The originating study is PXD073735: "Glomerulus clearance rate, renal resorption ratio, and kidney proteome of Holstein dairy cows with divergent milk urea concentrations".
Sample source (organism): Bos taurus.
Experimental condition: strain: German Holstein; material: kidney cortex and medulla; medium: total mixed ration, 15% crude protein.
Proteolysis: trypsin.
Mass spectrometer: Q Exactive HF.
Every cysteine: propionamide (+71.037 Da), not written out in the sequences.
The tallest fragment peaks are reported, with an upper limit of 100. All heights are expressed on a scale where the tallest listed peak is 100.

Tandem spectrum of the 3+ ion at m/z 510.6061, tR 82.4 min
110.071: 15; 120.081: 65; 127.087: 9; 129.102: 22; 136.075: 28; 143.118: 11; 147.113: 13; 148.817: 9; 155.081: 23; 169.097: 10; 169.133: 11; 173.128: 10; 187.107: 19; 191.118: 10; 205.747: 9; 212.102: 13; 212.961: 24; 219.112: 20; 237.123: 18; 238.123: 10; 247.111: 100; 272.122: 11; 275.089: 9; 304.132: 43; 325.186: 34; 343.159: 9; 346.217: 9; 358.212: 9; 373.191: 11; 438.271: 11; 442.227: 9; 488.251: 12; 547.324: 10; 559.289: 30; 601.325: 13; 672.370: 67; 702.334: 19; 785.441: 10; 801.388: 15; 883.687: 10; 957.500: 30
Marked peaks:
247.111  y2
304.132  y3
325.186  b3
438.271  b4
601.325  b5
672.370  b6
957.500  b9
127.087  int. GP-28
155.081  int. GP
212.102  int. PN
272.122  int. GDV
488.251  int. PNIY
559.289  int. PNIYA
136.075  imm Y
Assignment: IPNIYAIGDVVAGPM (confidence 99%)
PTMs: none
Elemental formula: C70H112N16O20S
Monoisotopic mass: 1528.7960 Da
Explained intensity: 52%
Bonds covered: 7 of 14
Protein's organism: Bos taurus
Precursor neutral mass: 1528.796 Da